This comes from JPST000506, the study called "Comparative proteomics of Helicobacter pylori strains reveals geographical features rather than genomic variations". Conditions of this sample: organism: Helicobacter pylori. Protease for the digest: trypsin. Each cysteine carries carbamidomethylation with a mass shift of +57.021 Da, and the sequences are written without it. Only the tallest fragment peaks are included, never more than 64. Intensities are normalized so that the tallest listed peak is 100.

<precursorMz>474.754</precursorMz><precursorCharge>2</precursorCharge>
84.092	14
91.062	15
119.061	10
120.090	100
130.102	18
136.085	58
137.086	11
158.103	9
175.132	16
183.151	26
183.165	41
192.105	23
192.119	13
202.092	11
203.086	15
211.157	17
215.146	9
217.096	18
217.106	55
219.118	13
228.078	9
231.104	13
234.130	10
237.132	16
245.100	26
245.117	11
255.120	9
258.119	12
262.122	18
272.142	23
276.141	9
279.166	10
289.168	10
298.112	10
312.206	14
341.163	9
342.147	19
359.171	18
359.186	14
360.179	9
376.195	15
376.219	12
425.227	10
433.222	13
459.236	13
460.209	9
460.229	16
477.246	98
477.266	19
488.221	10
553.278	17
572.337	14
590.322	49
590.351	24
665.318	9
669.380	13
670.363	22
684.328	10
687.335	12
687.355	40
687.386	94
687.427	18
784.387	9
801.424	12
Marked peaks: 376.195 = y3; 477.246 = y4; 590.322 = y5; 687.386 = y6; 801.424 = y7; 262.122 = b2; 359.171 = b3; 459.236 = y4-H2O; 460.209 = y4-NH3; 669.380 = y6-H2O; 670.363 = y6-NH3; 784.387 = y7-NH3; 341.163 = b3-H2O; 342.147 = b3-NH3
Ranking: {"FNPLTSNR": 0.99}
Chemical formula: C41H65N13O13; Cleavages seen: 5 of 7; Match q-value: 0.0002